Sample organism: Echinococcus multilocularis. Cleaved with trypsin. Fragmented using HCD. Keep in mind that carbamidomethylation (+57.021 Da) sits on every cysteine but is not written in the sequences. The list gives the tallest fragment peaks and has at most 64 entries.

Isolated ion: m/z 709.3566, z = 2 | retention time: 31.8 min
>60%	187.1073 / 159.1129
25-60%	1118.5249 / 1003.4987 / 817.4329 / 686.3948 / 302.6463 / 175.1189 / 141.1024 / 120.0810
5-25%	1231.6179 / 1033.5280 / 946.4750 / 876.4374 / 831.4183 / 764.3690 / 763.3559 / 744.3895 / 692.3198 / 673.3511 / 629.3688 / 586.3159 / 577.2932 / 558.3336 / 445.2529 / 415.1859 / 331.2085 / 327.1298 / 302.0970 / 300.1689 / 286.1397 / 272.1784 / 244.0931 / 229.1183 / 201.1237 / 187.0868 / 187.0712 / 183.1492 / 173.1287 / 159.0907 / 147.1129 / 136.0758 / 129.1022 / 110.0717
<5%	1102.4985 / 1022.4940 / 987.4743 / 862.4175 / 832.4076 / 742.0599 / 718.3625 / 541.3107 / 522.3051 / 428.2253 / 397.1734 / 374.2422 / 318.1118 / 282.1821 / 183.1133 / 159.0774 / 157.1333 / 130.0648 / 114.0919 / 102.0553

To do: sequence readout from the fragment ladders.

The precursor's neutral mass is 1416.699 Da, given m/z 709.3566 and charge 2+.

y series, read from the C-terminus, starting from water plus a proton (19.018):
y1 175.1189: +156.1011 = R
y? 331.2085: +156.0896 = a gap that may be R, or G + V (this step gives no order)
y? 445.2529: +114.0444 = N
y? 558.3336: +113.0807 = L/I
y? 629.3688: +71.0352 = A
y? 686.3948: +57.0260 = G
y? 817.4329: +131.0381 = M
y? 946.4750: +129.0421 = E
y? 1003.4987: +57.0237 = G
y? 1118.5249: +115.0262 = D
y? 1231.6179: +113.0930 = L/I
What remains between the final y ion and the whole peptide (MH+)? 186.09 = a gap that may be W, or S + V (this step gives no order)

Reading, N- to C-terminus: (186.09 Da)LDGEMGALN(156.0896 Da)R (unresolved stretches are given as masses). L is written for L/I.

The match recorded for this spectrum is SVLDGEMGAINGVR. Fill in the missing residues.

SV accounts for the 186.09 gap (calc. 186.100).
GV accounts for the 156.0896 gap (calc. 156.090).
The whole peptide comes to 1416.703 Da, against 1416.699 measured.

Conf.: 99%
Fragment annotation: 175.1189 (y1), 331.2085 (y3), 445.2529 (y4), 558.3336 (y5), 629.3688 (y6), 686.3948 (y7), 817.4329 (y8), 946.4750 (y9), 1003.4987 (y10), 1118.5249 (y11), 1231.6179 (y12), 187.1073 (b2), 428.2253 (y4-NH3), 541.3107 (y5-NH3), 282.1821 (b3-H2O), 159.1129 (a2), 159.0774 (int(GE-CO)), 187.0712 (int(GE)), 201.1237 (int(LD-CO)), 229.1183 (int(LD)), 286.1397 (int(LDG)), 302.0970 (int(DGE)), 318.1118 (int(GEM)), 102.0553 (immonium E)
Likely also present: LWDQLADSTVDR/2 at m/z 709.85, with 300.1689 (b2), 577.2932 (y5), 692.3198 (y6), 763.3559 (y7), 876.4374 (y8)